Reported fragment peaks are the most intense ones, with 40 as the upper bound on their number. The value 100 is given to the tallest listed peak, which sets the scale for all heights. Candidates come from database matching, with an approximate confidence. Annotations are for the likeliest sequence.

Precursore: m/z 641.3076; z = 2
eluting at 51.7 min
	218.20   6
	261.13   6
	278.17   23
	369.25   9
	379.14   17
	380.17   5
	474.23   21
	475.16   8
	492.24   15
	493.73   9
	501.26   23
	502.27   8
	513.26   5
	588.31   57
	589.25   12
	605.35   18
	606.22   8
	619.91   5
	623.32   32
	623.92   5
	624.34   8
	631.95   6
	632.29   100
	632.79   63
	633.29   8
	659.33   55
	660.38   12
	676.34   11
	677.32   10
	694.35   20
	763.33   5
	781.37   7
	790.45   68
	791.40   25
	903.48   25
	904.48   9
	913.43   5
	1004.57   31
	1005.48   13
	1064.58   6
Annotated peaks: 218.20 y2, 501.26 y5, 588.31 y6, 659.33 y7, 790.45 y8, 903.48 y9, 1004.57 y10, 278.17 b2, 379.14 b3, 492.24 b4, 623.32 b5, 694.35 b6, 781.37 b7, 1064.58 b10, 493.73 y10-H2O^2+, 261.13 b2-NH3, 474.23 b4-H2O, 605.35 b5-H2O, 676.34 b6-H2O, 763.33 b7-H2O, 632.29 parent-H2O^2+, 380.17 b3 isotope, 502.27 y5 isotope, 589.25 y6 isotope, 660.38 y7 isotope, 791.40 y8 isotope, 904.48 y9 isotope, 1005.48 y10 isotope
Potential peptides:
* YNTLMASPADAK [confident, 99%]
Modifications: none; Molecular formula: C55H88N14O19S; Calculated mass: 1280.6071 Da; Precursor mass error: -5.0 ppm; Matched intensity: 82%; Bond coverage: 7 of 11; Species: Prymnesium parvum; Residues whose order the peaks leave open: Y1-N2, P8-D10, A11-K12

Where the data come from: The sample analysed here came from Prymnesium parvum. Experimental condition: strain: 12B1; material: lyophilized cell pellet; extract: tryptic peptides (urea/SDS lysate). Proteolytic enzyme: trypsin. Instrument and fragmentation method: Orbitrap Fusion, CID. Low-resolution MS/MS; allow 0.5 m/z on fragment masses.